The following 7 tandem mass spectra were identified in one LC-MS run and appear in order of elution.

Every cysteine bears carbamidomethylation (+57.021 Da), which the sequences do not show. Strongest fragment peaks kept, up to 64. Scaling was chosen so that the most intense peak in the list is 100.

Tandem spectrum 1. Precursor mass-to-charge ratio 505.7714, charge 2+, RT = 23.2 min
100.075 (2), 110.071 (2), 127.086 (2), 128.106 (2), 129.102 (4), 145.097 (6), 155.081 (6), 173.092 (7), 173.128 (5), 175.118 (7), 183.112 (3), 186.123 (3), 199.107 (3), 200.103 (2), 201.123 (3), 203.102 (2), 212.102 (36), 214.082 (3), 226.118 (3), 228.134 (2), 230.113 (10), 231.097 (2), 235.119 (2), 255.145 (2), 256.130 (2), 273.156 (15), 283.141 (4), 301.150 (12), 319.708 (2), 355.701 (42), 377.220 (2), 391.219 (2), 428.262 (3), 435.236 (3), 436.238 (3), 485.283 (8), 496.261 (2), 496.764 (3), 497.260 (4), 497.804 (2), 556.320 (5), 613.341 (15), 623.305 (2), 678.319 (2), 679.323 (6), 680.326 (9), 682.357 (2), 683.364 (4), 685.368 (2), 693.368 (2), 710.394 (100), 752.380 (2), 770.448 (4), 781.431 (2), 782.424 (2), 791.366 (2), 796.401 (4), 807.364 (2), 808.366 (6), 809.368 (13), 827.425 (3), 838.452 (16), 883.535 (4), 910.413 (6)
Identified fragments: y8 (710.394), y8²⁺ (355.701), b3-H2O (212.102), y10 (838.452), a4 (273.156), y7 (613.341), b4 (301.150), b3 (230.113), y5 (485.283), y1 (175.118), b2 (173.092), a2 (145.097), b2-H2O (155.081), y6 (556.320), b4-H2O (283.141), p-NH3²⁺ (497.260), p-H2O²⁺ (496.764), y4 (428.262), int GAP (226.118), y8-NH3 (693.368), y9²⁺ (391.219), y9 (781.431)
Match: ATGAPGAGPGVR
Match probability: 99%
Matched intensity: 70%
Bond coverage: 8 of 11
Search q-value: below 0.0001
Protein match: Sterol 26-hydroxylase, mitochondrial (CYP27A1, Q02318)

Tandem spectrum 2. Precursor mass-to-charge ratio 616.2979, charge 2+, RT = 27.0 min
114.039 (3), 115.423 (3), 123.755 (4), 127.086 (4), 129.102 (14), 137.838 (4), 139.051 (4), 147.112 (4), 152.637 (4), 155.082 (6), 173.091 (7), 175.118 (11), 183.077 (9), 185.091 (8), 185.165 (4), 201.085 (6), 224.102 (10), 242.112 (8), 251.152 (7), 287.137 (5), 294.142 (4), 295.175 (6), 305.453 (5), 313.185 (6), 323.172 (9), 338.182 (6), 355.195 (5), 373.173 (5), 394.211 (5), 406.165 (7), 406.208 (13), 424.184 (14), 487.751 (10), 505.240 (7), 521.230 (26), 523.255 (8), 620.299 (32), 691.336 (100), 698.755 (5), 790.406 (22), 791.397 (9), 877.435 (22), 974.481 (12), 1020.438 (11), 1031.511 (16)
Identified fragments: y7 (691.336), y6 (620.299), y5 (521.230), y8 (790.406), y9 (877.435), y11 (1031.511), b5-H2O (424.184), y4 (406.208), y10 (974.481), y1 (175.118), y10²⁺ (487.751), int GPS-H2O (224.102), b2-H2O (183.077), b6-H2O (523.255), int GPS (242.112), int PS (185.091), a2 (173.091), b2 (201.085), int GP (155.082), int AVDS (373.173), int PSVA (355.195), int GP-CO (127.086)
Match: EAGPSVAVDSSGR
Match probability: 99%
Matched intensity: 72%
Bond coverage: 9 of 12
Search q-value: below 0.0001
Protein match: Plakophilin-2 (PKP2, Q99959)

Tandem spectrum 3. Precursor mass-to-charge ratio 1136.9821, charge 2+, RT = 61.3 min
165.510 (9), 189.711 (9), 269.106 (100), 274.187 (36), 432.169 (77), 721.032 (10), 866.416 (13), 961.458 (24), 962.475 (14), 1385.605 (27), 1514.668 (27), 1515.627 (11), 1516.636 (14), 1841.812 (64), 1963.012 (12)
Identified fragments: b2 (269.106), b3 (432.169), y16 (1841.812), y2 (274.187), y12 (1385.605), y9 (961.458)
Match: MHYPMVEYCTPTTSGEDVR
Match probability: 90%
Matched intensity: 73%
Bond coverage: 5 of 18
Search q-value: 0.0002
Protein match: Dystrophin (DMD, P11532)

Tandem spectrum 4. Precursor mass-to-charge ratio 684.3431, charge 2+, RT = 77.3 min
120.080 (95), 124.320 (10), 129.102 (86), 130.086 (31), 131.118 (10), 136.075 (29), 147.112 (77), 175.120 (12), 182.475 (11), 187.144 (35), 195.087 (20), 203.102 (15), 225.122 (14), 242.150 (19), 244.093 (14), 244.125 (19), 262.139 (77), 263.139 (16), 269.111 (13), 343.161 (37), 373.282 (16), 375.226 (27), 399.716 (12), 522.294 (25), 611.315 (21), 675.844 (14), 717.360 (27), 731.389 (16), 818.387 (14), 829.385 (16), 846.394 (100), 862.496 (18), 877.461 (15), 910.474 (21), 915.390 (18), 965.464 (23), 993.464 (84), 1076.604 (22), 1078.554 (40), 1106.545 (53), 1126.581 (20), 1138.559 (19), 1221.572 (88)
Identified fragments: b8 (846.394), imm(F) (120.080), b11 (1221.572), y1-H2O (129.102), b9 (993.464), y1 (147.112), y2 (262.139), b10 (1106.545), a10 (1078.554), y1-NH3 (130.086), y3 (375.226), b7 (717.360), y4 (522.294), a9 (965.464)
Match: RMGIGMAEFLDK
Match probability: 90%
Matched intensity: 62%
Bond coverage: 5 of 11
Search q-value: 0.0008
Protein match: Squalene synthase (FDFT1, P37268)

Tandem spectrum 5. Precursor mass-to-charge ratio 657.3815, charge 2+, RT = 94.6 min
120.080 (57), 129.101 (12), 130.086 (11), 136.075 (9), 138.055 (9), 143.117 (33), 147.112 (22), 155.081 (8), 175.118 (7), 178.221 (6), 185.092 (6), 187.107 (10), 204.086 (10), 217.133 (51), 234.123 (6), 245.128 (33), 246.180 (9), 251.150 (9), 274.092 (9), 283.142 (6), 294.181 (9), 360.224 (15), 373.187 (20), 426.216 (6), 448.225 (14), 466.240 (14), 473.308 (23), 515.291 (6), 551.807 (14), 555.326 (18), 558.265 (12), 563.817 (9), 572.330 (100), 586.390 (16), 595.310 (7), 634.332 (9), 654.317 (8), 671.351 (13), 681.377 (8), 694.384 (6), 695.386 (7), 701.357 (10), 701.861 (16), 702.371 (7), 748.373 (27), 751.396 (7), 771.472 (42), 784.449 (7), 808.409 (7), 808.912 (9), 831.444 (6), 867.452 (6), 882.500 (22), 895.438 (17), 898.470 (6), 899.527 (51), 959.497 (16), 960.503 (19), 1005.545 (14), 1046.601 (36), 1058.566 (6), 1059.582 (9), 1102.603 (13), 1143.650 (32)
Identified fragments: y10²⁺ (572.330), imm(F) (120.080), int PF-CO (217.133), y8 (899.527), y7 (771.472), y9 (1046.601), a2 (143.117), int PF (245.128), y10 (1143.650), y4 (473.308), y1 (147.112), y8-NH3 (882.500), int PFQ (373.187), y5 (586.390), y3 (360.224), int PFQNAI (671.351), y1-H2O (129.101), int PFQNA (558.265), y1-NH3 (130.086), y10-NH3²⁺ (563.817), y2 (246.180), y9-NH3²⁺ (515.291)
Match: AVPFQNAILNVK
Match probability: 99%
Matched intensity: 60%
Bond coverage: 9 of 11
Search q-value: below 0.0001
Protein match: ADP-ribosylation factor-like protein 15 (ARL15, Q9NXU5)

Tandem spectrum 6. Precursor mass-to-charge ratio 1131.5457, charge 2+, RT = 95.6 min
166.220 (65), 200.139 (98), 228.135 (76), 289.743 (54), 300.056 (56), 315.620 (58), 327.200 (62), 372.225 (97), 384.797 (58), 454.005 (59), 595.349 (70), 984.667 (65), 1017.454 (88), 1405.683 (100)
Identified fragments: y12 (1405.683), a2 (200.139), y3 (372.225), y9 (1017.454), b2 (228.135), b3 (327.200)
Match: NLVGSGSEIQFLSEAQDDPQK
Match probability: 90%
Matched intensity: 52%
Bond coverage: 5 of 20
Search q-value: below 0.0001
Protein match: UDP-glucuronic acid decarboxylase 1 (UXS1, Q8NBZ7)

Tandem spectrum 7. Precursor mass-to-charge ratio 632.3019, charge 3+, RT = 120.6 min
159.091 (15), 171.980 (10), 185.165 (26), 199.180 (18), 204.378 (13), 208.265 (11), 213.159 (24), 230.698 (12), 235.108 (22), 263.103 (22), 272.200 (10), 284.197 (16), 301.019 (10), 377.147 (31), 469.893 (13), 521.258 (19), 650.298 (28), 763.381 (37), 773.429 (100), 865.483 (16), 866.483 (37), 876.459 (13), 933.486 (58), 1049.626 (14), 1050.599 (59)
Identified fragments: y9 (933.486), y7 (763.381), y6 (650.298), y5 (521.258), int LGL (284.197), y8 (876.459)
Match: MEEDGSTVLGLLESSAEK
Match probability: 90%
Matched intensity: 27%
Bond coverage: 5 of 17
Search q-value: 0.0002
Protein match: Transforming acidic coiled-coil-containing protein 1 (TACC1, O75410)

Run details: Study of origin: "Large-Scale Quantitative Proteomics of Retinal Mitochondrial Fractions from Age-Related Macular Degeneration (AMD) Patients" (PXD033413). In terms of species, the sample is from Homo sapiens. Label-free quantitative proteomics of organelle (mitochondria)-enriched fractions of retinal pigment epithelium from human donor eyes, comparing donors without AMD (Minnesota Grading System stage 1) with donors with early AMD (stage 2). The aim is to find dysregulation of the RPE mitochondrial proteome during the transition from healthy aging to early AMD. Recorded for this sample: material: retinal pigment epithelium, organelle-enriched fraction; clinical group: no AMD (Minnesota Grading System stage 1). Cleaved with trypsin. The peptides were measured on Orbitrap Fusion Lumos.